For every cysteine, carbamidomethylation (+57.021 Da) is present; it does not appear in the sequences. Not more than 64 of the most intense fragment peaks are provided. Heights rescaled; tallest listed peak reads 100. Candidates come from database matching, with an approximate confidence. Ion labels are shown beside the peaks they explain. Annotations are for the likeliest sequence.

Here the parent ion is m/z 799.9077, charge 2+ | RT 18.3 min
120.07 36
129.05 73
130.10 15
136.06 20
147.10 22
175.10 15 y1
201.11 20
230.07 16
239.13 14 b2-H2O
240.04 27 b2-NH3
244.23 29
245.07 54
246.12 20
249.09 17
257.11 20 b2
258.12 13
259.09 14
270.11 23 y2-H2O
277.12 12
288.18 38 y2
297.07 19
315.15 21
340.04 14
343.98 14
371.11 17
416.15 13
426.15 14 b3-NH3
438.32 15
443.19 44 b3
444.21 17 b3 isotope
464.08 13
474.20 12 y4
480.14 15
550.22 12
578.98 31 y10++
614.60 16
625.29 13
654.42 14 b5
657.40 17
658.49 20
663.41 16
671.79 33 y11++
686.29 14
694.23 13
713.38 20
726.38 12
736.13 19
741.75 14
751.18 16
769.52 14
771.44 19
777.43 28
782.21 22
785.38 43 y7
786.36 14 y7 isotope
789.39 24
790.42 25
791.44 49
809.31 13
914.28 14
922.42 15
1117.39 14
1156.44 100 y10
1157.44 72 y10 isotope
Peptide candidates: {"KQWPNCPTIGEIR": 0.99}
Modified residues: only the fixed ones
Elemental formula: C70H111N21O20S
Theoretical neutral mass: 1597.8035 Da
Measured neutral mass: 1597.801 Da

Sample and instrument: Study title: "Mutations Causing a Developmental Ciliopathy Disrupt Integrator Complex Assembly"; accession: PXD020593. Species in the dataset: Drosophila melanogaster and Homo sapiens. The study identifies INTS13 germline variants in families with an oral-facial-digital ciliopathy and tests how they affect Integrator complex assembly. These runs are affinity pull-downs from nuclear extracts of S2 cells expressing tagged wild-type INTS13, the two patient-derived INTS13 variants, or INTS15, compared with control pull-downs, to identify co-purifying Integrator subunits. The sample: strain: S2. The peptides come from proteins digested with trypsin. Note that the instrument was Orbitrap Fusion. Expect fragment mass errors of up to 0.5 m/z.